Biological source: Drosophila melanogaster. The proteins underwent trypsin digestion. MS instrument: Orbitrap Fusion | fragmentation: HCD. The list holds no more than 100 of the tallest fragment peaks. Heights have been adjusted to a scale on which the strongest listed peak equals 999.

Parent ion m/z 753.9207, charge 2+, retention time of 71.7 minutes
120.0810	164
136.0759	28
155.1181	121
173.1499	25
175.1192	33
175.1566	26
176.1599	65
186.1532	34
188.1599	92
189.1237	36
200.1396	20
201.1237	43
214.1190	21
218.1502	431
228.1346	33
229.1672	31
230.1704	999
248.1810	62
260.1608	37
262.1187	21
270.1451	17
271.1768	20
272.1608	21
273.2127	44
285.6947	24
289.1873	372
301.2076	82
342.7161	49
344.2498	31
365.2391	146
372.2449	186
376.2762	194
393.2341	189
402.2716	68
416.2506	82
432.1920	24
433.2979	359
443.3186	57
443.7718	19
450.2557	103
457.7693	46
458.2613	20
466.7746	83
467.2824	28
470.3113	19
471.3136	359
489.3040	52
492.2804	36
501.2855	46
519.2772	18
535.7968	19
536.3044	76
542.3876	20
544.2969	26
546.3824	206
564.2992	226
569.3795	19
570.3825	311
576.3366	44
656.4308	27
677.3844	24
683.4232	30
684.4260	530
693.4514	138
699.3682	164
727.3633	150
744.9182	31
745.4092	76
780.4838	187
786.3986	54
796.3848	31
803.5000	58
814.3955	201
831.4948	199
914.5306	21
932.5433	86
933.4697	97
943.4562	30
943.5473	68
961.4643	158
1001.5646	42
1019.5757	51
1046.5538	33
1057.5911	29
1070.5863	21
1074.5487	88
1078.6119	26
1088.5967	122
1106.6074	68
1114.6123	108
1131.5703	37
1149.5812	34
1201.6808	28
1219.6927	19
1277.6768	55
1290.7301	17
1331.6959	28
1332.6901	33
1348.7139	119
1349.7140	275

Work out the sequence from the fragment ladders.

From precursor m/z 753.9207 and charge 2+, the neutral mass comes to 1505.827 Da.

We read the y series from the C-terminus, starting from water plus a proton (19.018):
y1 376.2762: +357.2584 = K(+229.16)
y2 433.2979: +57.0217 = G
y3 546.3824: +113.0845 = L/I
y4 693.4514: +147.0690 = F
y5 780.4838: +87.0324 = S
y6 943.5473: +163.0635 = Y
y7 1057.5911: +114.0438 = N
y8 1114.6123: +57.0212 = G
Between the last y ion and the whole peptide (MH+): 392.22 = Y with the terminal +229.16

b series, read from the N-terminus, starting from a proton (1.007):
b1 393.2341: +392.2268 = Y with the terminal +229.16
b2 450.2557: +57.0216 = G
b3 564.2992: +114.0435 = N
b4 727.3633: +163.0641 = Y
b5 814.3955: +87.0322 = S
b6 961.4643: +147.0688 = F
b7 1074.5487: +113.0844 = L/I
b8 1131.5703: +57.0216 = G
The gap from the last b ion to the whole peptide (MH+, less water) is 357.25, which corresponds to K(+229.16)

The peptide assignment is [TMT6plex]-YGNYSFLGK[TMT6plex], for which the calculated mass is 1505.828 Da. Note that the steps do not separate L from I.

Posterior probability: 0.99
Annotated peaks: tag ion at 230.1704; y_2 at 433.2979; b_3 at 564.2992; y_3 at 546.3824; b_5 at 814.3955; y_1 at 376.2762; b_1 at 393.2341; y_5 at 780.4838; a_4 at 699.3682; Imm-F at 120.0810; b_6 at 961.4643; b_4 at 727.3633; a_1 at 365.2391; y_4 at 693.4514; y_8 at 1114.6123; b_2 at 450.2557; a_6 at 933.4697; b_7 at 1074.5487; a_3 at 536.3044; parent-NH3²⁺ at 745.4092; y_6 at 943.5473; a_5 at 786.3986; b_8 at 1131.5703; a_7 at 1046.5538; parent-H2O²⁺ at 744.9182; b_5-H2O at 796.3848; b_6-H2O at 943.4562; y_7 at 1057.5911; Imm-Y at 136.0759